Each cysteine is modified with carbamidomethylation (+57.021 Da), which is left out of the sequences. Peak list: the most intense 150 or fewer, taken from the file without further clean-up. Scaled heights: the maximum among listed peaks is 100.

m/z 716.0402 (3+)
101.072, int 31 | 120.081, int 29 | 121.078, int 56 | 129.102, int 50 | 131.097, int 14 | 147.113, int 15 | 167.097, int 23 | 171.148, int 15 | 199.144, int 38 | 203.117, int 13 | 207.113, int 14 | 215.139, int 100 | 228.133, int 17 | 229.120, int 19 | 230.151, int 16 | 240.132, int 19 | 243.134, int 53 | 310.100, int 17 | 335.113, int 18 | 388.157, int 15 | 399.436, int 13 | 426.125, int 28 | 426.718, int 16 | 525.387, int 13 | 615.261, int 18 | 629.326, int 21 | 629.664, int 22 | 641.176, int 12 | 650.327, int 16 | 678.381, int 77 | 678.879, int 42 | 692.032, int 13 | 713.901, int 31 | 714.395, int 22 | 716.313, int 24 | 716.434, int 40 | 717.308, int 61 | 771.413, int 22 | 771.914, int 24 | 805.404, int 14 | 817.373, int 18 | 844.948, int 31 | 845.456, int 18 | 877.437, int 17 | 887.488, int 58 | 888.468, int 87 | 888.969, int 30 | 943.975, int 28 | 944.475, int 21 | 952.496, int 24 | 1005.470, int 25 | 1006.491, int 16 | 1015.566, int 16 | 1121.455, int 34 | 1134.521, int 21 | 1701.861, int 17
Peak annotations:
215.139	a2
888.468	y17^2
678.381	y13^2
887.488	y8
243.134	b2
129.102	y1-H2O
678.879	y13^2 13C
844.948	y16^2
713.901	y14^2
101.072	Q immonium
888.969	y17^2 13C
120.081	F immonium
943.975	b18^2
952.496	y18^2
771.914	y15^2 13C
771.413	y15^2
944.475	b18^2 13C
845.456	y16^2 13C
230.151	int TK
1015.566	y9
147.113	y1
Suggested sequence: LEQSFDAPAATKPSNSELLK (99%)
Modified residues: none | Formula: C94H152N24O33 | Error: +1.6 ppm | Matched intensity: 51% | Protein: GH3-like protein (GH3-1, Q70ZZ8) | Protein positions: 17-36 | Order taken from the database: L1-E2, P8-T11, P13-L18

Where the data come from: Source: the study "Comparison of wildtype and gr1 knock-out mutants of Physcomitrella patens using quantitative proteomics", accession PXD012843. Biological source: Physcomitrium patens. Experimental condition: material: protonema; treatment: low light; mixed genotypes: wild type background (plastid roGFP2 sensor line) and gr1 knockout. Proteolytic enzyme: trypsin. Data were collected with HCD fragmentation on Q Exactive.